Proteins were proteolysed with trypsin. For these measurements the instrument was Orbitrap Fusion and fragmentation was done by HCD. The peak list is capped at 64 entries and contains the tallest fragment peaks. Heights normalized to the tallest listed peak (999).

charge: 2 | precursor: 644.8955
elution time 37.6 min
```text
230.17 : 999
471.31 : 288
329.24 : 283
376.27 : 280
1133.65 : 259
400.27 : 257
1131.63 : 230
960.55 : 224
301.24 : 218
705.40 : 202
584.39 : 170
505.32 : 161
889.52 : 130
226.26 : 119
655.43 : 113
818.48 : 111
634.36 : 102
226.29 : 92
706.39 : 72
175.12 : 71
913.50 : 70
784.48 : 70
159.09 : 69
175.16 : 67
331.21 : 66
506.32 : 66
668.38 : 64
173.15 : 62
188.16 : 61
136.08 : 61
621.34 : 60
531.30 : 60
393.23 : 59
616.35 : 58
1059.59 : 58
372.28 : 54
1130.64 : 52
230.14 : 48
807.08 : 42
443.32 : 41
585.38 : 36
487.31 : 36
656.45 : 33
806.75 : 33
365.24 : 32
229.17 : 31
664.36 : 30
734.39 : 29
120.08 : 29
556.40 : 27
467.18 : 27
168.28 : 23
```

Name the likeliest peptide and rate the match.
[+229.1629]-VAALAEEK[+229.1629]
Confidence: almost certain

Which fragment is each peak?
- 230.17: cleaved tag
- 301.24: a1
- 329.24: b1
- 372.28: a2
- 376.27: y1
- 400.27: b2
- 443.32: a3
- 471.31: b3
- 487.31: y2-H2O
- 505.32: y2
- 556.40: a4
- 584.39: b4
- 616.35: y3-H2O
- 634.36: y3
- 655.43: b5
- 705.40: y4
- 784.48: b6
- 818.48: y5
- 889.52: y6
- 960.55: y7

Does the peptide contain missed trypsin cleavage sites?
None were missed.

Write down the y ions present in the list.
y1, y2, y3, y4, y5, y6 and y7.

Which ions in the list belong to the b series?
b1, b2, b3, b4, b5 and b6.

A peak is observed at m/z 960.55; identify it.
m/z 960.55 is due to y7, that is, the last 7 residues (AALAEEK), charge 1+.